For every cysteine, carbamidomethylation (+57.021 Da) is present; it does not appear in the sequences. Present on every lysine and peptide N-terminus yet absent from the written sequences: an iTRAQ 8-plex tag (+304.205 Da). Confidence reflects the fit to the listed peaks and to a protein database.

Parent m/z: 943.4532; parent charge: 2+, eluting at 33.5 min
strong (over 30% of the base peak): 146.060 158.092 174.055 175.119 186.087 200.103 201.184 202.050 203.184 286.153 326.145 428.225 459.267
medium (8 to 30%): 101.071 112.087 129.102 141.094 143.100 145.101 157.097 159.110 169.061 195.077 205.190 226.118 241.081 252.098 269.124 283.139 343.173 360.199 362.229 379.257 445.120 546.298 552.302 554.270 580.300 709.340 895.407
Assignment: GW[+31.9898]EEGVAQM[+15.9949]SVGQR [90%]
Mods: dioxidation on W2 and oxidation on M9; Mass error: -1.3 ppm; Matched intensity: 35%; Cleavages seen: 8 of 13; Source protein: Peptidyl-prolyl cis-trans isomerase FKBP1A (Fkbp1a, Q62658); Order not shown by the fragments: E4-G5, V6-M9, G12-Q13
Peaks accounted for:
mz,ion
175.119,y1 +R
360.199,y3 +GQ
459.267,y4 +V
546.298,y5 +S
362.229,b1 +G
580.300,b2 +W[+31.9898]
709.340,b3 +E
895.407,b5 +EG
158.092,y1-NH3
286.153,y2-NH3
343.173,y3-NH3
552.302,a2
101.071,immonium Q
112.087,immonium R-NH3

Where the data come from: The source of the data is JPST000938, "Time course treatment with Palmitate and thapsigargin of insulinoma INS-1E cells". Sample organism: Rattus rattus. Recorded for this sample: material: INS-1E insulinoma cells; strain: INS-1E. The protease here was trypsin. Instrument: LTQ Orbitrap Velos; fragmentation: HCD.